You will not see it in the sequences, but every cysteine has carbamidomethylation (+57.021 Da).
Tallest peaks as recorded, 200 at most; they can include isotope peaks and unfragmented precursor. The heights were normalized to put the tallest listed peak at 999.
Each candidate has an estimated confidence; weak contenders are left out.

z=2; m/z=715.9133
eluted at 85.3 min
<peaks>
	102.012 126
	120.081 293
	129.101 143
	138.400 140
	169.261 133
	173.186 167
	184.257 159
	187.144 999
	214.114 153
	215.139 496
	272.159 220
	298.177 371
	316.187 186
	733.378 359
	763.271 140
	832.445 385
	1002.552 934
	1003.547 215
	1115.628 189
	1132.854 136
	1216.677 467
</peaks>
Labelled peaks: 733.378: y5 | 832.445: y6 +V | 1002.552: y8 +GL | 1115.628: y9 +L | 1216.677: y10 +T | 215.139: b2 +TL | 316.187: b3 +T | 298.177: b3-H2O | 187.144: a2 | 272.159: int(TLG)
Leading candidate: TLTLGLVWQLMR - strong, 90%
Modified residues: none
Elemental formula: C66H111N17O16S
Precursor error: +0.4 ppm
Cleavages seen: 5 of 11
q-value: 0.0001
Precursor neutral mass: 1429.812 Da
Order not fixed by the main ion series: T1-L2, G5-L6, W8-R12

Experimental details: Sample organism: Aspergillus brasiliensis CBS 101740. Conditions of this sample: strain: CBS 101740; material: conidia; treatment: pulsed light; dose: 1.24 J/cm2. Proteins were subjected to digestion with trypsin. Acquired on Q Exactive HF.